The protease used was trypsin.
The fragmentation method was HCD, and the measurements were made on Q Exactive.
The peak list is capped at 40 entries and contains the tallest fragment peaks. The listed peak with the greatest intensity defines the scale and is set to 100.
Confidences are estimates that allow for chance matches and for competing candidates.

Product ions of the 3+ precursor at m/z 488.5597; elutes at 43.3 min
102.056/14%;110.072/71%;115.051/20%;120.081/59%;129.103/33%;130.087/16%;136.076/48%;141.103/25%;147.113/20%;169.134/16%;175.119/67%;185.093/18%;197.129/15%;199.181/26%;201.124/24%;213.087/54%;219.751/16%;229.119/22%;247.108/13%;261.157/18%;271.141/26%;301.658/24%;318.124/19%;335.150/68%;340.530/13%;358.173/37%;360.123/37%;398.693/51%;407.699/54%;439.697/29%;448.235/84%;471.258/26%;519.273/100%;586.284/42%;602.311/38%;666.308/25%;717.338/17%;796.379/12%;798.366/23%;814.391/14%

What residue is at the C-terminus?
Arginine (R).

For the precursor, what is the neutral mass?
M = (m/z − 1.00728) × 3 = 1462.657 Da.

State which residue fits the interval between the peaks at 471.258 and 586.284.
The observed gap, 115.026, agrees with the residue mass of aspartate (D), 115.027.

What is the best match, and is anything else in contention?
DK[GG]LDPDM[Oxidation]ALC[Carbamidomethyl]R [confident]

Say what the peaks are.
ion	m/z
y1	175.119
y2	335.150
y3	448.235
y4	519.273
y5	666.308
y7(2+)	439.697
b2	358.173
b3	471.258
b4	586.284
b6	798.366
y2-NH3	318.124
y5-CH4SO	602.311
y6-CH4SO	717.338
y7-CH4SO	814.391
y7-CH4SO(2+)	407.699
int(PDM[Oxidation])	360.123